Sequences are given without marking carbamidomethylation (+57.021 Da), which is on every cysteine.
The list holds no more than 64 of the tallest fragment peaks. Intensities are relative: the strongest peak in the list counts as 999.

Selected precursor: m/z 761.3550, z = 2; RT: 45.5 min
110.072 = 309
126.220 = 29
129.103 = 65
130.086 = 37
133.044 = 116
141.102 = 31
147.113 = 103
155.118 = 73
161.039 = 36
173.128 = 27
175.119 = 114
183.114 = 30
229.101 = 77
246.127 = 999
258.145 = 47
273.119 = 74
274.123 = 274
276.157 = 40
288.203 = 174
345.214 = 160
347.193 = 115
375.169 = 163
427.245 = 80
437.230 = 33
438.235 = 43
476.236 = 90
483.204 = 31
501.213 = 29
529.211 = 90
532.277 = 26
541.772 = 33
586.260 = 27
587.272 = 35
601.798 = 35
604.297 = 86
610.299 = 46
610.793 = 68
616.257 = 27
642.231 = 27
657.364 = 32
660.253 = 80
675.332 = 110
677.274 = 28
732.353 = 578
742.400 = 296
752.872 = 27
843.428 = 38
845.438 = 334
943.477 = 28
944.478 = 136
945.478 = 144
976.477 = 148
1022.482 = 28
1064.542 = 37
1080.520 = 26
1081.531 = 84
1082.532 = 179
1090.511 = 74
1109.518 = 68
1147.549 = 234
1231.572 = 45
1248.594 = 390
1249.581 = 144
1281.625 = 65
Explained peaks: 147.113 -> y1+, 276.157 -> y2+, 347.193 -> y3+, 476.236 -> y4+, 604.297 -> y5+, 675.332 -> y6+, 732.353 -> y7+, 845.438 -> y8+, 976.477 -> y9+, 1090.511 -> y10+, 1147.549 -> y11+, 1248.594 -> y12+, 274.123 -> b2+, 375.169 -> b3+, 677.274 -> b6+, 129.103 -> y1-H2O+, 130.086 -> y1-NH3+, 258.145 -> y2-H2O+, 587.272 -> y5-NH3+, 1231.572 -> y12-NH3+, 529.211 -> b5-NH3+, 660.253 -> b6-NH3+, 133.044 -> a1+, 246.127 -> a2+, 273.119 -> int TGN
Proposed peptide: CLTGNMIGAQEAEK
How sure: very high
Modified residues: only the fixed ones; Formula: C61H104N18O23S2; Monoisotopic mass: 1520.6963 Da; Backbone bonds with an ion: 12 of 13; Termini: one end was not made by the enzyme; Order not fixed by the main ion series: C1-L2

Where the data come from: Species of origin: Drosophila melanogaster. The sample: material: flight muscle. Digestion of the proteins employed trypsin. Spectra were acquired by HCD fragmentation; the instrument was Q Exactive HF.